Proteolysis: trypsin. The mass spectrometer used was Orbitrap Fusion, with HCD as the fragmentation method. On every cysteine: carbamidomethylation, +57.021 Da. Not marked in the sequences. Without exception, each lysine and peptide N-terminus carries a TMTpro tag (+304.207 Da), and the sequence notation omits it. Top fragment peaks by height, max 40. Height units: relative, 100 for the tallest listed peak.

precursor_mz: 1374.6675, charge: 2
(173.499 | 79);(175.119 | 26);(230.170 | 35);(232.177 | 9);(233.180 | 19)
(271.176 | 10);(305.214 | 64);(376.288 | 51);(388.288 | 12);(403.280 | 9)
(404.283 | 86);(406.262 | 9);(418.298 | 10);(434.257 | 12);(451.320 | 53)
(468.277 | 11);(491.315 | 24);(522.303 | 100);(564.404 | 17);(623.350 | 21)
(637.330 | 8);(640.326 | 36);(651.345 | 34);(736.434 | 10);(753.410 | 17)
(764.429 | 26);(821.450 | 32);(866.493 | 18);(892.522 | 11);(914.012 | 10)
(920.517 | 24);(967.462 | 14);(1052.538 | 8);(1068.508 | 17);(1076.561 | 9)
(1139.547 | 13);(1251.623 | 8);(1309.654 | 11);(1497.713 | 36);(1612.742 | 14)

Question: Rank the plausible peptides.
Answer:
#1 VSCLGVTDDGMAVATGSWDSFLR (99%)

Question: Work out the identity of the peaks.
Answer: y1 at 175.119 | y2-NH3 at 271.176 | whole tag at 305.214 | a1 at 376.288 | b1 at 404.283 | b2 at 491.315 | y4 at 522.303 | a3 at 623.350 | y5 at 637.330 | b3 at 651.345 | a4 at 736.434 | b4 at 764.429 | b5 at 821.450 | a6 at 892.522 | b6 at 920.517 | y8 at 967.462 | y9 at 1068.508 | y10 at 1139.547 | b9 at 1251.623 | y12 at 1309.654 | y14 at 1497.713 | y15 at 1612.742

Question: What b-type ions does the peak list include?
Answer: b1, b2, b3, b4, b5, b6 and b9.

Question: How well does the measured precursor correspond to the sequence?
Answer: A theoretical m/z of 1374.6682 puts the error at -0.5 ppm.

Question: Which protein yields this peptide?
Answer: Guanine nucleotide-binding protein subunit beta-4 (Gnb4, O35353), residues 315 to 337.

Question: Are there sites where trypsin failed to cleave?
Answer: None present.